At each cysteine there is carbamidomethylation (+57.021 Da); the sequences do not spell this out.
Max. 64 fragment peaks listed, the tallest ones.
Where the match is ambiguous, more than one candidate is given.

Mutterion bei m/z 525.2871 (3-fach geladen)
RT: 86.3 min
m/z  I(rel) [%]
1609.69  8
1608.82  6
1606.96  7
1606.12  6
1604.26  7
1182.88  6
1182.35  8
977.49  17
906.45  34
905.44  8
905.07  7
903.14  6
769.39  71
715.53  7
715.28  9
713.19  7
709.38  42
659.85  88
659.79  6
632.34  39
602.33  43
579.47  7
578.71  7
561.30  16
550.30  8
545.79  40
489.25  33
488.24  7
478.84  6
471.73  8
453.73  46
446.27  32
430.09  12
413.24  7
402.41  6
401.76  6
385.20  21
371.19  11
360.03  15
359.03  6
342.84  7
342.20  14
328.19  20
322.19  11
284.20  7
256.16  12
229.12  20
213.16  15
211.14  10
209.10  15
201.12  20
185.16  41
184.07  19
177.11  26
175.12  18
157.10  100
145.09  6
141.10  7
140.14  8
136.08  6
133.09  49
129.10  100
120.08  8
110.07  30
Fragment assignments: 110.07 -> immonium H; 129.10 -> a_1; 157.10 -> b_1; 175.12 -> y_1; 201.12 -> internal-VT; 209.10 -> internal-AH; 229.12 -> internal-DI; 256.16 -> b_2; 322.19 -> internal-LAH; 328.19 -> internal-VDI; 342.20 -> internal-DIL; 371.19 -> b_3; 385.20 -> y_7^2; 413.24 -> internal-DILA; 446.27 -> y_4; 453.73 -> y_8^2; 489.25 -> y_9^2; 545.79 -> y_10^2; 561.30 -> y_5; 602.33 -> y_11^2; 632.34 -> y_6; 659.85 -> y_12^2; 709.38 -> y_13^2; 769.39 -> y_7; 906.45 -> y_8; 977.49 -> y_9
Peptide candidates:
1) (carb)-LVDILAHHADVTAR	0.80
Precursor neutral mass: 1572.839 Da

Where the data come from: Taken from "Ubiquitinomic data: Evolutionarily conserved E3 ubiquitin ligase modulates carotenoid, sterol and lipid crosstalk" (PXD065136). Species of origin: Phaffia rhodozyma. Sample details: strain: CBS 6938; material: cells; time: 12 h culture; extract: K-ε-GG ubiquitin remnant peptide enrichment. Proteins were subjected to digestion with trypsin. MS2 spectra: HCD, acquired on Q Exactive HF-X.